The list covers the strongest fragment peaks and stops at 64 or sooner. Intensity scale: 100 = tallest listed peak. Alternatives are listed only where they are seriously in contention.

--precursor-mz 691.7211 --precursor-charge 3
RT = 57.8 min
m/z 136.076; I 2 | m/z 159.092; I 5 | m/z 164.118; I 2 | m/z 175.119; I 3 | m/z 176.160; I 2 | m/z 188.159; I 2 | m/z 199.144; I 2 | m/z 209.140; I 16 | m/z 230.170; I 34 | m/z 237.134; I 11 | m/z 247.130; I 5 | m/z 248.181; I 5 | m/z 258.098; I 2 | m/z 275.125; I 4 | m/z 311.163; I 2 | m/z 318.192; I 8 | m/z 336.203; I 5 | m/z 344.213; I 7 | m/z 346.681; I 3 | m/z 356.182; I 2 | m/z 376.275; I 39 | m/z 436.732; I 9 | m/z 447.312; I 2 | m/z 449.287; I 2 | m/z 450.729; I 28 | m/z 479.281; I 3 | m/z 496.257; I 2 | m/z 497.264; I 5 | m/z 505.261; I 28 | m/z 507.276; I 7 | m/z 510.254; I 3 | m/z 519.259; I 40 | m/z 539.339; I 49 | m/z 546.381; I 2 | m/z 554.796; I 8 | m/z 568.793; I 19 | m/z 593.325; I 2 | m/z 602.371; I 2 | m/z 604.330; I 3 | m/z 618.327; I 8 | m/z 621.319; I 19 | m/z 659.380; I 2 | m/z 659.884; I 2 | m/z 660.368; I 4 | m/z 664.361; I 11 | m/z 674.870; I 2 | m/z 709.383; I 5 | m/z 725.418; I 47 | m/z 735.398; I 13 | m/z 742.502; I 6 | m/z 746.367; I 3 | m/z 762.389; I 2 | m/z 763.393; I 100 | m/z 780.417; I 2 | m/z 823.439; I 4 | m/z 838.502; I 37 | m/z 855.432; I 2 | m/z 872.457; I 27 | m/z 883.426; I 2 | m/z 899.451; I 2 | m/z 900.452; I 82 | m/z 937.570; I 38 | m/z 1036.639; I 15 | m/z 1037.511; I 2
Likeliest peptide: [+229.1629]-NYNAAHHVVLWYK[+229.1629], probability 99%
Monoisotopic mass: 2072.1362 Da
Backbone bonds with an ion: 11 of 12
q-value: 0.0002
Precursor neutral mass: 2072.141 Da
Peak identities: 376.275 = y1, 539.339 = y2, 725.418 = y3, 838.502 = y4, 937.570 = y5, 1036.639 = y6, 344.213 = b1, 507.276 = b2, 621.319 = b3, 763.393 = b5, 900.452 = b6, 450.729 = b6^2+, 1037.511 = b7, 519.259 = b7^2+, 568.793 = b8^2+, 618.327 = b9^2+, 674.870 = b10^2+, 746.367 = b5-NH3, 883.426 = b6-NH3, 510.254 = b7-H2O^2+, 479.281 = a2, 593.325 = a3, 735.398 = a5, 872.457 = a6, 199.144 = internal-VV, 209.140 = internal-HV-CO, 237.134 = internal-HV, 247.130 = internal-HH-CO, 275.125 = internal-HH, 336.203 = internal-HVV, 449.287 = internal-HVVL, 136.076 = Y immonium, 159.092 = W immonium, 230.170 = whole tag

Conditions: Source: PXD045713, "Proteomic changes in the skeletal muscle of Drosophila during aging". Sample organism: Drosophila melanogaster. Sample conditions: run type: fraction series; strain: w1118; material: thorax (skeletal muscle), male; mixed conditions: age 1 week and 8 weeks; fraction: 9. The protein sample was treated with trypsin for digestion. Instrument used: Orbitrap Fusion. Fragmentation used: HCD.